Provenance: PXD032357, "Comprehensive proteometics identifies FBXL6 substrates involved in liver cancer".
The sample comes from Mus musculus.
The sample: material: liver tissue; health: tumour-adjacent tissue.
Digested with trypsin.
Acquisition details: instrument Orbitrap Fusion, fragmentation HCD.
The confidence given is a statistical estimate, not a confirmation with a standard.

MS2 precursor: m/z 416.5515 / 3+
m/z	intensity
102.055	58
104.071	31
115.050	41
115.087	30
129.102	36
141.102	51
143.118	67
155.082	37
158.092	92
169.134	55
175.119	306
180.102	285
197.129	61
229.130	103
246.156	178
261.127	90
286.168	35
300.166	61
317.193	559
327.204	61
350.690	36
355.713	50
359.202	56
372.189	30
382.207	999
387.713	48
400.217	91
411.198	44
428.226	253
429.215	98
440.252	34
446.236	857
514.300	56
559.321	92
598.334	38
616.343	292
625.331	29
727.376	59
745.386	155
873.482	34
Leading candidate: LM(ox)K(gg)EGLEAAR
Match confidence: 0.99
Modified residues: oxidation on M2 and a diglycine remnant of ubiquitin on K3 | From protein: Betaine--homocysteine S-methyltransferase 1 (Bhmt, O35490) | Residues: 230-239 | Taxon: Mus musculus | Order not fixed by the main ion series: L1-M2
Fragment annotation:
175.119,y1
246.156,y2
317.193,y3
446.236,y4
559.321,y5
616.343,y6
745.386,y7
261.127,b2
158.092,y1-NH3
229.130,y2-NH3
300.166,y3-NH3
428.226,y4-H2O
598.334,y6-H2O
727.376,y7-H2O
197.129,b2-CH4SO
625.331,b5-CH4SO
372.189,int(K(gg)E)
102.055,imm E